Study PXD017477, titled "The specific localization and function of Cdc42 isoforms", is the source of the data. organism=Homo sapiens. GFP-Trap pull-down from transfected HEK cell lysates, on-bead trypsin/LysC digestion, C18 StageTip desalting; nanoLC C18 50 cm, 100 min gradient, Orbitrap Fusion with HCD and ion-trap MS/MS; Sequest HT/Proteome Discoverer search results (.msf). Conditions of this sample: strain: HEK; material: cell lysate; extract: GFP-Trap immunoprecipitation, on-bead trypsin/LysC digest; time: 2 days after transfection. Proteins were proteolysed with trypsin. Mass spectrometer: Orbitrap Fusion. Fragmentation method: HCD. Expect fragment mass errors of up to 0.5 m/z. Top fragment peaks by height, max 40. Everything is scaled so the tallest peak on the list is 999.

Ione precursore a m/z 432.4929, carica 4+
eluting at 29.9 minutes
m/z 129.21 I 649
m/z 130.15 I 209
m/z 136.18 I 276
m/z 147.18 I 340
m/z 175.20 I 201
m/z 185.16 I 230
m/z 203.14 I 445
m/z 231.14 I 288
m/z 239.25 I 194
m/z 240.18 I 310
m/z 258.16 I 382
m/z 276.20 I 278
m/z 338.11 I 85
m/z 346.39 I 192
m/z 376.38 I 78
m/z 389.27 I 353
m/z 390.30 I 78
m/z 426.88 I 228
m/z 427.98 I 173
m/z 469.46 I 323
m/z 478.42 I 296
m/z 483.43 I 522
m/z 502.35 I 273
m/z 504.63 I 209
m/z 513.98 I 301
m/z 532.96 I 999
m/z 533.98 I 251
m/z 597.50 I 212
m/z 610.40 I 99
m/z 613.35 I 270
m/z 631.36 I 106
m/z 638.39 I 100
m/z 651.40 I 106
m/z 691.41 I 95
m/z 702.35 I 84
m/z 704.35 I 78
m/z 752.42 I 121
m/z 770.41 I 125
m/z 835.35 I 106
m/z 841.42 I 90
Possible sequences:
1. KQPSLHYTAAQLLEK: high, 99%
Modified residues: none
Elemental formula: C78H127N21O23
Calculated monoisotopic mass: 1725.9414 Da
Explained intensity: 43%
Source protein: Ras GTPase-activating-like protein IQGAP3 (IQGAP3, Q86VI3)
Residues: 1531-1545
Precursor neutral mass: 1725.942 Da
Annotation: {"y1": 147.18, "y2": 276.20, "y3": 389.27, "y4": 502.35, "b6": 691.41, "b6^2": 346.39, "b8^2": 478.42, "b9^2": 513.98, "b2-H2O": 239.25, "b2-NH3": 240.18, "b8-H2O^2": 469.46, "b2^2 or y1-H2O": 129.21, "b11^2 or y5-NH3": 613.35, "imm Y": 136.18, "y3 isotope": 390.30}